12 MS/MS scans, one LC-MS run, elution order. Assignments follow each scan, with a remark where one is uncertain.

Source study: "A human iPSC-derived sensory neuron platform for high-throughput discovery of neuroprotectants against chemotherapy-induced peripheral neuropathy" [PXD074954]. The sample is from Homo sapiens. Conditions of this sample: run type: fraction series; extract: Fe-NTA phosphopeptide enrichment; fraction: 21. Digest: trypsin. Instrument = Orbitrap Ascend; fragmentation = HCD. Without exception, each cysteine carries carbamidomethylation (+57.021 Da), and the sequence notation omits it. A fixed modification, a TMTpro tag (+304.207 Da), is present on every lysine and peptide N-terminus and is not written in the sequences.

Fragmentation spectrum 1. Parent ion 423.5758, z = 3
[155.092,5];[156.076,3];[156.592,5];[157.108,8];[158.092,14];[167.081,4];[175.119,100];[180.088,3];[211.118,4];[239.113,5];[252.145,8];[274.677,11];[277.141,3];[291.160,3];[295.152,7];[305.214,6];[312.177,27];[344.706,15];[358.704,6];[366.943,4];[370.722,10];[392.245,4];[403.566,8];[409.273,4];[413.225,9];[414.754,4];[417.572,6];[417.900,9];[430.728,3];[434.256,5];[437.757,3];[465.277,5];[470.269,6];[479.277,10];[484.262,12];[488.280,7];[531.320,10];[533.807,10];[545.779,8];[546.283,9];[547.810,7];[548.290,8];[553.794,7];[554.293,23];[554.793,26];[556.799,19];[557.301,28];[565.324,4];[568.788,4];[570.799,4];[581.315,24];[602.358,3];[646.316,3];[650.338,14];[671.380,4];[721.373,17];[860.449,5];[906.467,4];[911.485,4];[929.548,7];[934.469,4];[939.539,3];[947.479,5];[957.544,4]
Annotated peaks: 175.119 y1 +R, 312.177 y2 +H, 156.592 y2++, 413.225 y3 +T, 484.262 y4 +A, 581.315 y5 +P, 291.160 y5++, 650.338 y6 +S[Dehydrated], 721.373 y7 +A, 392.245 b1 +S, 274.677 b2++ +R, 344.706 b4++ +AS[Dehydrated], 957.544 b7 +PAT, 479.277 b7++, 157.108 y1-H2O, 158.092 y1-NH3, 295.152 y2-NH3, 860.449 y8-NH3, 430.728 y8-NH3++, 531.320 b2-NH3, 602.358 b3-NH3, 671.380 b4-NH3, 939.539 b7-H2O, 470.269 b7-H2O++, 929.548 a7, 417.572 precursor-H2O+++, 417.900 precursor-NH3+++, 167.081 internal S[Dehydrated]P, 211.118 internal TH-CO, 239.113 internal TH, 305.214 tag ion
Possible identities:
- SRAS[Dehydrated]PATHR: fairly confident, 90%
Error: -1.1 ppm; Taxon: Homo sapiens; Neutral mass: 1267.706 Da

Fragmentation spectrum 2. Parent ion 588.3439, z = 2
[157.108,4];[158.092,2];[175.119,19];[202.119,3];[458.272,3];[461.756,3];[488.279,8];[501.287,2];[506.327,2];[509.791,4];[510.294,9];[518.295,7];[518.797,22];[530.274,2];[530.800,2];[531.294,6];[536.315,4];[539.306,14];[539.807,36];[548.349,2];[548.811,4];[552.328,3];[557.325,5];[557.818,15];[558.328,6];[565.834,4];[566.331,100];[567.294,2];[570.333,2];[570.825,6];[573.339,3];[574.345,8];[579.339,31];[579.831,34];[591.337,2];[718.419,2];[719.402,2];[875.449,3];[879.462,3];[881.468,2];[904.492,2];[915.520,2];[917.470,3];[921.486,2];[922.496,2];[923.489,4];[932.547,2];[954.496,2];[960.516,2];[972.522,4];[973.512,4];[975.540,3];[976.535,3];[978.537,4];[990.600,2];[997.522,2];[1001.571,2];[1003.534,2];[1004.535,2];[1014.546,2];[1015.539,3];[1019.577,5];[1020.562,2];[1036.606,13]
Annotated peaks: none
Possible identities: unidentified
Neutral mass: 1174.673 Da

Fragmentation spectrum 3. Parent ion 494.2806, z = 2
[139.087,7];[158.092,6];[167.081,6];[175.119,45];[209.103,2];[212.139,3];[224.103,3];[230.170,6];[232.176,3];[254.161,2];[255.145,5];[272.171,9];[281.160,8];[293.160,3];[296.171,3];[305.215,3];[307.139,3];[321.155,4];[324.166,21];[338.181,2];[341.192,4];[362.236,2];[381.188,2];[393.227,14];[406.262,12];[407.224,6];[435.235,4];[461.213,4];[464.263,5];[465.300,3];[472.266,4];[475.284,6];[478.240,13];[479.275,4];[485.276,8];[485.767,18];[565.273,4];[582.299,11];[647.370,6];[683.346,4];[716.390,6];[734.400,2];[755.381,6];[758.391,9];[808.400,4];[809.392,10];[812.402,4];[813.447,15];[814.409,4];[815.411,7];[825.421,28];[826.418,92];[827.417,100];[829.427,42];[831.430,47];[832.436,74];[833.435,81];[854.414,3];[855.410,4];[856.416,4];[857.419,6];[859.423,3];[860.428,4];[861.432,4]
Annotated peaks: 175.119 y1 +R, 272.171 y2 +P, 341.192 y3 +S[Dehydrated], 582.299 y6 +SPG, 406.262 b1 +T, 647.370 b4 +SPG, 716.390 b5 +S[Dehydrated], 813.447 b6 +P, 158.092 y1-NH3, 254.161 y2-H2O, 255.145 y2-NH3, 324.166 y3-NH3, 381.188 y4-NH3, 478.240 y5-NH3, 565.273 y6-NH3, 475.284 b2-H2O, 465.300 a2, 485.276 precursor-H2O++, 485.767 precursor-NH3++, 224.103 internal PGS[Dehydrated], 321.155 internal PGS[Dehydrated]P, 305.215 tag ion
Possible identities:
- TSPGS[Dehydrated]PR: fairly confident, 90%
Error: -0.3 ppm; Neutral mass: 986.547 Da

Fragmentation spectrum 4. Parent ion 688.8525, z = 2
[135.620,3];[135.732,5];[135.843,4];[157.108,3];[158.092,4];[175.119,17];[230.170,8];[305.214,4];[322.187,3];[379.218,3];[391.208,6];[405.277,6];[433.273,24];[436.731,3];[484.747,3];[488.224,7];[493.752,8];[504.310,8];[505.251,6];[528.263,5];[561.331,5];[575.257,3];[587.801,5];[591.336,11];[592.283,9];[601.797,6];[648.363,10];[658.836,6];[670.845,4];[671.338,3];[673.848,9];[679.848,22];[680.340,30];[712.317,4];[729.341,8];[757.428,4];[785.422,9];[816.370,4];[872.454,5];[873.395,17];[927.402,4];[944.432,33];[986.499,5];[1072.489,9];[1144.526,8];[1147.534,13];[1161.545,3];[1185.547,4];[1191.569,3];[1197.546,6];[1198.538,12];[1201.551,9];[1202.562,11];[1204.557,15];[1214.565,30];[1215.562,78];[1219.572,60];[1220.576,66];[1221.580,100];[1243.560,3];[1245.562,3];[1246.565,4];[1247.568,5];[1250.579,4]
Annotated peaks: 175.119 y1 +R, 322.187 y2 +F, 391.208 y3 +S[Dehydrated], 505.251 y4 +N, 592.283 y5 +S, 729.341 y6 +H, 816.370 y7 +S, 873.395 y8 +G, 944.432 y9 +A, 433.273 b1 +Q, 504.310 b2 +A, 561.331 b3 +G, 648.363 b4 +S, 785.422 b5 +H, 872.454 b6 +S, 436.731 b6++, 986.499 b7 +N, 493.752 b7++, 528.263 b8++ +S[Dehydrated], 601.797 b9++ +F, 157.108 y1-H2O, 158.092 y1-NH3, 488.224 y4-NH3, 575.257 y5-NH3, 712.317 y6-NH3, 927.402 y9-NH3, 484.747 b7-H2O++, 405.277 a1, 757.428 a5, 679.848 precursor-H2O++, 680.340 precursor-NH3++, 305.214 tag ion
Possible identities:
- QAGSHSNS[Dehydrated]FR: fairly confident, 90%
Error: -0.9 ppm; Taxon: Homo sapiens; Neutral mass: 1375.690 Da

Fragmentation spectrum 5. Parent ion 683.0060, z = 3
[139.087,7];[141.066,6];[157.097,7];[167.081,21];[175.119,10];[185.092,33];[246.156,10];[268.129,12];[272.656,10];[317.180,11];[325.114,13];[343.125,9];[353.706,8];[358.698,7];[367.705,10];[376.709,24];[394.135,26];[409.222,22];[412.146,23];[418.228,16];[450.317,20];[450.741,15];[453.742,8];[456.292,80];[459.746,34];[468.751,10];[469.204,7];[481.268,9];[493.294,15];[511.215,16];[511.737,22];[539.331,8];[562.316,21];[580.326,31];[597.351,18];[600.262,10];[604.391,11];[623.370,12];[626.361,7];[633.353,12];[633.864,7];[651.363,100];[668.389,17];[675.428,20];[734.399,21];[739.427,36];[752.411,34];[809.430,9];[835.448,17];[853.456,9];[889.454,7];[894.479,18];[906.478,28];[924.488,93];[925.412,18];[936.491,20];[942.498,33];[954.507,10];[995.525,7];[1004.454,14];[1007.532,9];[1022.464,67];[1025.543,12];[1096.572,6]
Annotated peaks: 175.119 y1 +R, 246.156 y2 +A, 456.292 y4 +PI, 925.412 y8, 1022.464 y9 +P, 511.737 y9++, 493.294 b2 +ST, 580.326 b3 +S, 651.363 b4 +A, 752.411 b5 +T, 853.456 b6 +T, 954.507 b7 +T, 1025.543 b8 +A, 539.331 y5-H3PO4, 626.361 y6-H3PO4, 924.488 y9-H3PO4, 1004.454 y9-H2O, 995.525 y10-H3PO4, 1096.572 y11-H3PO4, 562.316 b3-H2O, 633.353 b4-H2O, 734.399 b5-H2O, 835.448 b6-H2O, 936.491 b7-H2O, 1007.532 b8-H2O, 623.370 a4, 157.097 internal PS-CO, 167.081 internal PS-H2O, 185.092 internal PS
Possible identities:
- STSATTTAPSNST[Phospho]PIAR: fairly confident, 90%
- STSATTTAPSNS[Phospho]TPIAR: doubtful, 5%
Localization is not certain.
Error: +0.3 ppm; Taxon: Homo sapiens; Neutral mass: 2045.996 Da; Termini: one end was not made by the enzyme

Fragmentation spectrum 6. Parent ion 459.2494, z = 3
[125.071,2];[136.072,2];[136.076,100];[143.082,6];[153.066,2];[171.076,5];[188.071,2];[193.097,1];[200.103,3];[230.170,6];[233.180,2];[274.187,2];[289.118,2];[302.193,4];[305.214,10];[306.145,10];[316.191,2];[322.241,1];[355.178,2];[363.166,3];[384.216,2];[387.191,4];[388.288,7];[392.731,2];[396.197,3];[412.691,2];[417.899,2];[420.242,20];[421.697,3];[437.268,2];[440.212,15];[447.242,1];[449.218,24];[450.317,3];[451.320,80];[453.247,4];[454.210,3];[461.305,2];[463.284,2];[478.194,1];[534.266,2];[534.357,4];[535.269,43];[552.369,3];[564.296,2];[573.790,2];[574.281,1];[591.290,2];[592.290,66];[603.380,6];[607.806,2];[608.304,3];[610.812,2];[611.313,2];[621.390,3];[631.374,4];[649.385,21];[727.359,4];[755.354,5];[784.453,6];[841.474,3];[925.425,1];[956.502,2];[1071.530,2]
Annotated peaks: 451.320 y1 +K, 552.369 y2 +T, 621.390 y3 +S[Dehydrated], 784.453 y4 +Y, 392.731 y4++, 841.474 y5 +G, 956.502 y6 +D, 420.242 b1 +D, 535.269 b2 +D, 592.290 b3 +G, 755.354 b4 +Y, 925.425 b6 +S[Dehydrated]T, 534.357 y2-H2O, 603.380 y3-H2O, 302.193 y3-H2O++, 384.216 y4-NH3++, 574.281 b3-H2O, 564.296 a3, 727.359 a4, 453.247 precursor-H2O+++, 143.082 internal S[Dehydrated]T-CO, 153.066 internal S[Dehydrated]T-H2O, 171.076 internal S[Dehydrated]T, 136.076 imm(Y), 305.214 tag ion
Possible identities:
- DDGYS[Dehydrated]TK: fairly confident, 85%
Error: -0.9 ppm; Neutral mass: 1374.726 Da

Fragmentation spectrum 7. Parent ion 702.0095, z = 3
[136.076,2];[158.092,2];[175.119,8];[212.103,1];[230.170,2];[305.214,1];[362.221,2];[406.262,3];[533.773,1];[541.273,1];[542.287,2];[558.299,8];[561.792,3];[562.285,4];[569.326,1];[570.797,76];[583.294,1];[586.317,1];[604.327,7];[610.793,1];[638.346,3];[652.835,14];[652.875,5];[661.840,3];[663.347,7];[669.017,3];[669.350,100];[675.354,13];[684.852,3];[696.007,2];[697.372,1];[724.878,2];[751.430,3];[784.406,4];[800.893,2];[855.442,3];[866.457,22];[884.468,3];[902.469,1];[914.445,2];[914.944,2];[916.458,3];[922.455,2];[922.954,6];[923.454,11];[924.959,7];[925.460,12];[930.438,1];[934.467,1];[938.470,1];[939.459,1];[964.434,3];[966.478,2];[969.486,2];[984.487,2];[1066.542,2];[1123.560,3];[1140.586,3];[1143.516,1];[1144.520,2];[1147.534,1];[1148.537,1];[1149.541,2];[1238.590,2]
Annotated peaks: 175.119 y1 +R, 558.299 y5, 542.287 y10++, 1140.586 y11 +G, 570.797 y11++, 684.852 y13++ +ID, 406.262 b1 +T, 569.326 b2 +Y, 964.434 b5 +S[Phospho]ID, 158.092 y1-NH3, 541.273 y5-NH3, 697.372 y6-NH3, 784.406 y7-NH3, 855.442 y8-NH3, 969.486 y9-NH3, 1066.542 y10-NH3, 533.773 y10-NH3++, 1123.560 y11-NH3, 561.792 y11-H2O++, 562.285 y11-NH3++, 1238.590 y12-NH3, 800.893 y15-H3PO4++, 638.346 b3-H3PO4, 751.430 b4-H3PO4, 866.457 b5-H3PO4, 724.878 b11-H3PO4++, 916.458 b15-H3PO4++, 669.350 precursor-H3PO4+++, 696.007 precursor-H2O+++, 212.103 internal PN, 136.076 imm(Y), 305.214 tag ion
Possible identities:
- TYS[Phospho]IDGPNASRPQSAR: confident, 99%
Error: -0.2 ppm; Taxon: Homo sapiens; Neutral mass: 2103.007 Da

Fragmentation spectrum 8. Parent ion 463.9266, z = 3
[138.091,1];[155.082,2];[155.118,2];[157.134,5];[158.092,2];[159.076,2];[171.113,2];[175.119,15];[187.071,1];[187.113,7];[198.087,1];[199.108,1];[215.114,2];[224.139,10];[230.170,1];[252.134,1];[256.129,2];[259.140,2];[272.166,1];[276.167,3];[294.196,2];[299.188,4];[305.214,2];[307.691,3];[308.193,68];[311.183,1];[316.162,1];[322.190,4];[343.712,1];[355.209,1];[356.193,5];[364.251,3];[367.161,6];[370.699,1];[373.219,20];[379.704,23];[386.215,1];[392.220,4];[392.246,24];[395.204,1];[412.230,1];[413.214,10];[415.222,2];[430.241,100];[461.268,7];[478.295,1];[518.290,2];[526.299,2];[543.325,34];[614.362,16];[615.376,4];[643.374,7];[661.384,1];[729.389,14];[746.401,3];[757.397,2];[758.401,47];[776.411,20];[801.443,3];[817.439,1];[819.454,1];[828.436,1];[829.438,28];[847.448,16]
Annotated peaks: 175.119 y1 +R, 276.167 y2 +T, 373.219 y3 +P, 187.113 y3++, 430.241 y4 +G, 543.325 y5 +L, 272.166 y5++, 614.362 y6 +A, 729.389 y7 +D, 392.246 b1 +S, 461.268 b2 +S[Dehydrated], 661.384 b4 +SL, 776.411 b5 +D, 847.448 b6 +A, 158.092 y1-NH3, 259.140 y2-NH3, 355.209 y3-H2O, 356.193 y3-NH3, 412.230 y4-H2O, 413.214 y4-NH3, 526.299 y5-NH3, 643.374 b4-H2O, 758.401 b5-H2O, 829.438 b6-H2O, 364.251 a1, 819.454 a6, 155.082 internal GP, 159.076 internal DA-CO, 171.113 internal LG, 187.071 internal DA, 199.108 internal PT, 256.129 internal GPT, 305.214 tag ion
Possible identities:
- SS[Dehydrated]SLDALGPTR: tentative, 55%
- SSS[Dehydrated]LDALGPTR: doubtful, 35%
Localization is not certain.
Taxon: Homo sapiens; Neutral mass: 1388.758 Da

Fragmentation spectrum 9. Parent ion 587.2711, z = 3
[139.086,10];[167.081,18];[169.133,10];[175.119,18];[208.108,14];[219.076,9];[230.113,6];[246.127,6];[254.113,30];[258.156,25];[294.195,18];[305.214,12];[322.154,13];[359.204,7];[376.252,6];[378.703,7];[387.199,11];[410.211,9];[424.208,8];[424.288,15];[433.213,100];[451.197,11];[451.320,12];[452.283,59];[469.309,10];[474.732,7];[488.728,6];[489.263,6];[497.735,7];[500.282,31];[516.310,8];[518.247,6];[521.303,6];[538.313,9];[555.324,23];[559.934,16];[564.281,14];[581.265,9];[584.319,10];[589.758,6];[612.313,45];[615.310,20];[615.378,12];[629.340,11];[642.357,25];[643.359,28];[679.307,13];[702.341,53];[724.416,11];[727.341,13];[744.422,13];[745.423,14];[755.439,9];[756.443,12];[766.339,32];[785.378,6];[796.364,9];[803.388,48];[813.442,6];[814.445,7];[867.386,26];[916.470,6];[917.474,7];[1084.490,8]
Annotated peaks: 175.119 y1 +R, 322.154 y2 +M[Oxidation], 451.197 y3 +E, 564.281 y4 +L, 679.307 y5 +D, 766.339 y6 +S, 867.386 y7 +T, 452.283 b1 +F, 612.313 b2 +C, 727.341 b3 +D, 796.364 b4 +S[Dehydrated], 258.156 y2-CH4SO, 387.199 y3-CH4SO, 500.282 y4-CH4SO, 615.310 y5-CH4SO, 702.341 y6-CH4SO, 803.388 y7-CH4SO, 1084.490 y10-CH4SO, 424.288 a1, 584.319 a2, 581.265 precursor-H2O+++, 305.214 tag ion
Possible identities:
- FCDS[Dehydrated]PTSDLEM[Oxidation]R: fairly confident, 85%
Error: +2.1 ppm; Taxon: Homo sapiens; Neutral mass: 1758.791 Da

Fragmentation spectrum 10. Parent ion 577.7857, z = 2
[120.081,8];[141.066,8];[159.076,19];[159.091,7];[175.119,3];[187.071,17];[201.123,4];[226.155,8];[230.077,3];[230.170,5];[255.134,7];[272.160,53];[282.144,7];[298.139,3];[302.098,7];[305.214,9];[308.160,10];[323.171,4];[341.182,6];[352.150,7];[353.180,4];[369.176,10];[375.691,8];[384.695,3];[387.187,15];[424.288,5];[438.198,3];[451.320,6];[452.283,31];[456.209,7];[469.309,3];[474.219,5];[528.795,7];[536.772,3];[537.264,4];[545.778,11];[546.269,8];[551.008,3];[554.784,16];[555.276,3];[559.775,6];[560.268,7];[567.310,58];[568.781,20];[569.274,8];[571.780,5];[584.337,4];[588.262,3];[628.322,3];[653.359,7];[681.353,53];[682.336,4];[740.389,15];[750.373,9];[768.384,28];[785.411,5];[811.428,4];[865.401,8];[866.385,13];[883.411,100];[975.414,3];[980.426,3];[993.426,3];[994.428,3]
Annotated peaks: 159.076 y2 +S[Dehydrated]A, 272.160 y3 +L, 387.187 y4 +D, 474.219 y5 +S, 588.262 y6 +N, 452.283 b1 +F, 567.310 b2 +D, 681.353 b3 +N, 768.384 b4 +S, 883.411 b5 +D, 141.066 y2-H2O, 369.176 y4-H2O, 456.209 y5-H2O, 750.373 b4-H2O, 865.401 b5-H2O, 866.385 b5-NH3, 424.288 a1, 653.359 a3, 740.389 a4, 568.781 precursor-H2O++, 569.274 precursor-NH3++, 230.077 internal DN, 298.139 internal DLS[Dehydrated], 120.081 imm(F), 305.214 tag ion
Possible identities:
- FDNSDLS[Dehydrated]A: fairly confident, 90%
Error: -0.7 ppm; Taxon: Homo sapiens; Neutral mass: 1153.557 Da

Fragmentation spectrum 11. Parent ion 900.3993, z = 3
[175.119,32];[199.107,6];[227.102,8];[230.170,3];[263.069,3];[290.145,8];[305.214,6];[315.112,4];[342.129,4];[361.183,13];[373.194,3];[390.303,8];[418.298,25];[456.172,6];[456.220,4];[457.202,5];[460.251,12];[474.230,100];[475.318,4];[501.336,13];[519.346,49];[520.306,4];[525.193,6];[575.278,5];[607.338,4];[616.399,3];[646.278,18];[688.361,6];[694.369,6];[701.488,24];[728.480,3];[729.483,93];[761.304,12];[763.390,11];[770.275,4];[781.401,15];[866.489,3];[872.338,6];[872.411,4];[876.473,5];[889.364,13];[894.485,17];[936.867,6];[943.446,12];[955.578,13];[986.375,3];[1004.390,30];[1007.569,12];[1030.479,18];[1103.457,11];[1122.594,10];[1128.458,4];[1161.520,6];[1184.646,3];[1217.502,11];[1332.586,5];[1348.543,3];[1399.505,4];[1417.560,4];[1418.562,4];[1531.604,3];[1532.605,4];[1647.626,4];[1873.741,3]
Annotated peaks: 175.119 y1 +R, 290.145 y2 +D, 361.183 y3 +A, 460.251 y4 +V, 575.278 y5 +D, 688.361 y6 +L, 1128.458 y10, 520.306 b2 +SQ, 607.338 b3 +S, 694.369 b4 +S, 781.401 b5 +S, 894.485 b6 +L, 1007.569 b7 +L, 1122.594 b8 +D, 872.411 y8-H3PO4, 943.446 y9-H3PO4, 1030.479 y10-H3PO4, 1161.520 y11-H3PO4, 1332.586 y13-H3PO4, 763.390 b5-H2O, 876.473 b6-H2O, 866.489 a6, 305.214 tag ion
Possible identities:
- SQSSSLLDM[Oxidation]GNMSAS[Phospho]DLDVADR: confident, 98%
Error: -1.0 ppm; Taxon: Homo sapiens; Neutral mass: 2698.176 Da
Probably co-isolated: LTPLPEDNS[Phospho]MNVDQDGDPSDR, charge 3, m/z 900.40; its peaks: 474.230 y4, 519.346 b2, 616.399 b3, 646.278 y6, 729.483 b4, 761.304 y7, 889.364 y8, 955.578 b6, 1004.390 y9, 1103.457 y10, 1184.646 b8, 1217.502 y11, 1348.543 y12

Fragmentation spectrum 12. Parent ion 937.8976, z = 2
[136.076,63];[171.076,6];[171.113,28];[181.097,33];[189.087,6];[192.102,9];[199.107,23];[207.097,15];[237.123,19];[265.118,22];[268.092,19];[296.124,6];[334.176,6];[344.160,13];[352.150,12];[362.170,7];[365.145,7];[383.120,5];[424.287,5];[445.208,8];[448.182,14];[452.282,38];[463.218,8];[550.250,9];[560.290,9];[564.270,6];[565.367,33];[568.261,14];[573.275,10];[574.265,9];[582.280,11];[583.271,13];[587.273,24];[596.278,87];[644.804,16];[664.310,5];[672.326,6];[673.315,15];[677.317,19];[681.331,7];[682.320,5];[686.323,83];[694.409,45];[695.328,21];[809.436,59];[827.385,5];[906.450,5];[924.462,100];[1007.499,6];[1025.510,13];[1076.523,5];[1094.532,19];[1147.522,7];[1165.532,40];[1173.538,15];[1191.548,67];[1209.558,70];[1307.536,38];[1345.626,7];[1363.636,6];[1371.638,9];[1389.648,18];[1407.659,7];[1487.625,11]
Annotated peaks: 207.097 y2 +TS, 568.261 y5 +PTY, 452.282 b1 +F, 565.367 b2 +L, 694.409 b3 +E, 809.436 b4 +D, 924.462 b5 +D, 1025.510 b6 +T, 1307.536 b8 +S[Phospho]D, 189.087 y2-H2O, 352.150 y3-H2O, 550.250 y5-H2O, 906.450 b5-H2O, 1007.499 b6-H2O, 1094.532 b7-H3PO4, 1209.558 b8-H3PO4, 1407.659 b10-H3PO4, 1487.625 b10-H2O, 424.287 a1, 171.113 internal PT-CO, 181.097 internal PT-H2O, 199.107 internal PT, 237.123 internal TY-CO, 265.118 internal TY, 344.160 internal PTY-H2O, 362.170 internal PTY, 463.218 internal PTYT, 136.076 imm(Y)
Possible identities:
- FLEDDTS[Phospho]DPTYTS: confident, 98%
Error: -1.3 ppm; Taxon: Homo sapiens; Neutral mass: 1873.781 Da; Termini: one end was not made by the enzyme